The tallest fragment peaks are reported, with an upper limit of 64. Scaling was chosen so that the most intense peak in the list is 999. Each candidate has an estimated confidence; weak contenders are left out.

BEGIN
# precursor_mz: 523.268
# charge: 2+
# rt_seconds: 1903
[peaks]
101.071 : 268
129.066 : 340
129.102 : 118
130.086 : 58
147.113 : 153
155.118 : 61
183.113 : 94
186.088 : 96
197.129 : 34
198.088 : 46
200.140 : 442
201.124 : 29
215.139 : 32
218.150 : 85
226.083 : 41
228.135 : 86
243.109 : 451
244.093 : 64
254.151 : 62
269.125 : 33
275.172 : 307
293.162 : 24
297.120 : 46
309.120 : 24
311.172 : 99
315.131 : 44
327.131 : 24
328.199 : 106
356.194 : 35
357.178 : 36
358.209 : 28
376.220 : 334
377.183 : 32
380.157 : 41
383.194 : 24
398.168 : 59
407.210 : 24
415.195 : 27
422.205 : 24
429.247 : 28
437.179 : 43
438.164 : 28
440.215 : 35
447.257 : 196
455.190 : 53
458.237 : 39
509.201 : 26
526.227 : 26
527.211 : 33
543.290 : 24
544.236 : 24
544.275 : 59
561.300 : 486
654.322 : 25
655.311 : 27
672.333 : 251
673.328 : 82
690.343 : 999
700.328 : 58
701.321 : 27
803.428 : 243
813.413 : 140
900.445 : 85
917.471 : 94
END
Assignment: GANIENATGAK (very high)
Mods: none | Molecular formula: C42H72N14O17 | Explained intensity: 80% | Precursor neutral mass: 1044.521 Da
What each peak is: {"690.343": "y7", "561.300": "y6", "243.109": "b3", "200.140": "y2-H2O", "129.066": "b2", "376.220": "y4", "275.172": "y3", "101.071": "a2", "672.333": "y7-H2O", "803.428": "y8", "447.257": "y5", "147.113": "y1", "129.102": "y1-H2O", "328.199": "a4", "186.088": "AN internal", "917.471": "y9", "228.135": "NI internal", "900.445": "y9-NH3", "218.150": "y2", "244.093": "EN internal", "544.275": "y6-NH3", "130.086": "y1-NH3", "297.120": "ENA-H2O internal", "315.131": "ENA internal", "226.083": "b3-NH3", "357.178": "NIE internal", "356.194": "b4", "201.124": "y2-NH3", "358.209": "y4-H2O", "429.247": "y5-H2O", "543.290": "y6-H2O"}

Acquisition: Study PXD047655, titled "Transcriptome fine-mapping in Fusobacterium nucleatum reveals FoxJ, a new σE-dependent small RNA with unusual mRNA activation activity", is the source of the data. organism=Fusobacterium nucleatum subsp. nucleatum ATCC 23726. Sample conditions: strain: ATCC 23726; material: cells; genome: NZ_CP028109.1. Digestion of the proteins employed trypsin. Instrument used: Orbitrap Fusion. Fragmentation used: HCD.